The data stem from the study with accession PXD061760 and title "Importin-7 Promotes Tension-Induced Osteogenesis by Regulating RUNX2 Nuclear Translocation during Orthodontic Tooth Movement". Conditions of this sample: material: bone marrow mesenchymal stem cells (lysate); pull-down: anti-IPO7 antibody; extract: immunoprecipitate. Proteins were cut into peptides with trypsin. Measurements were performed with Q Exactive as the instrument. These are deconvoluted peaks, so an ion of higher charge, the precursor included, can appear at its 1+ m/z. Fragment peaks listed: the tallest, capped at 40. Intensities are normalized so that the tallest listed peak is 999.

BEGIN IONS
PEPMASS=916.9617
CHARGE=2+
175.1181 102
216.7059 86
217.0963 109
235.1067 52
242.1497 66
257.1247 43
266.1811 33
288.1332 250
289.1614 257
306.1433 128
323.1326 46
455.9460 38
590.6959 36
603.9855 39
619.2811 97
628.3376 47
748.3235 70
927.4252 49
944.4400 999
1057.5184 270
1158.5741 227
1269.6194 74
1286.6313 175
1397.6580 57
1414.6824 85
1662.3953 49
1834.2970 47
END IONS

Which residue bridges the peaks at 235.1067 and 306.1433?
A difference of 71.0366 is observed; it matches alanine (A), residue mass 71.0371.

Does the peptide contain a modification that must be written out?
No, none.

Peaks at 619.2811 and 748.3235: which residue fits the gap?
Observed 129.0424, residue mass 129.0426, matched to glutamate (E).

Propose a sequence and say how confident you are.
1) FSALQQTLPVENTDNR [firm]

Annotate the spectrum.
175.1181 = y(1) | 289.1614 = y(2) | 619.2811 = y(5) | 748.3235 = y(6) | 944.4400 = y(8) | 1057.5184 = y(9) | 1158.5741 = y(10) | 1286.6313 = y(11) | 1414.6824 = y(12) | 235.1067 = b(2) | 306.1433 = b(3) | 1397.6580 = y(12)-NH3 | 217.0963 = b(2)-H2O | 288.1332 = b(3)-H2O | 242.1497 = int(LQ) | 257.1247 = int(QQ)

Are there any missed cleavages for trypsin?
Zero missed sites.

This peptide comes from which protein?
Eukaryotic translation initiation factor 4 gamma 1 (Eif4g1, D3ZU13), residues 1124 to 1139 (shared; other genes: 2).